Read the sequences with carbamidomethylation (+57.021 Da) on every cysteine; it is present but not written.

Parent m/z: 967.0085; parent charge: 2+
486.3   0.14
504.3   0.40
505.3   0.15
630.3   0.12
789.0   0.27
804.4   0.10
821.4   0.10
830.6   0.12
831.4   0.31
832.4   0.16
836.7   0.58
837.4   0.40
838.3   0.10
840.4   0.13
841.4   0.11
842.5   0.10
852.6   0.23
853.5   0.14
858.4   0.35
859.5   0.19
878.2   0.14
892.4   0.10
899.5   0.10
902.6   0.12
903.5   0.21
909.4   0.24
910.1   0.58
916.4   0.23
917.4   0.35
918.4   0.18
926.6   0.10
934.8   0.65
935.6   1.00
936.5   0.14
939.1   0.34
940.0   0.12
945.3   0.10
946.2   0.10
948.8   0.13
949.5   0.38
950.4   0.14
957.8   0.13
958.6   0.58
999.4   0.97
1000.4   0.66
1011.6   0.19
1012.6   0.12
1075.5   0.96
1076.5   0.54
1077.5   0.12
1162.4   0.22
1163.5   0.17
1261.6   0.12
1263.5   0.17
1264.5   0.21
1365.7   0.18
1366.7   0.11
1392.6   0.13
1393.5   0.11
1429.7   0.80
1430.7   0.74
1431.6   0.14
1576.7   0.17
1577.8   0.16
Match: DLKFPASVPM(ox)GAQDLISK, 0.90
Modified residues: oxidation on M10; Precursor mass error: -0.1 ppm; Share of listed intensity explained: 34%; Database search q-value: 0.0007; Precursor neutral mass: 1932.002 Da
Assignments: 486.3 is b4-H2O, 504.3 is b4, 505.3 is b4 isotope, 789.0 is y15^2, 831.4 is y8, 832.4 is y8 isotope, 840.4 is b8-H2O, 858.4 is b8, 859.5 is b8 isotope, 909.4 is y17^2, 1075.5 is y10, 1076.5 is y10 isotope, 1261.6 is y12, 1429.7 is y14, 1430.7 is y14 isotope, 1576.7 is y15, 1577.8 is y15 isotope

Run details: Conditions of this sample: run type: standard; material: synthetic tryptic peptide pool. MS instrument: Orbitrap Fusion ETD | fragmentation: CID. Expect fragment mass errors of up to 0.5 m/z. No biological sample was used; the peptides were synthesised.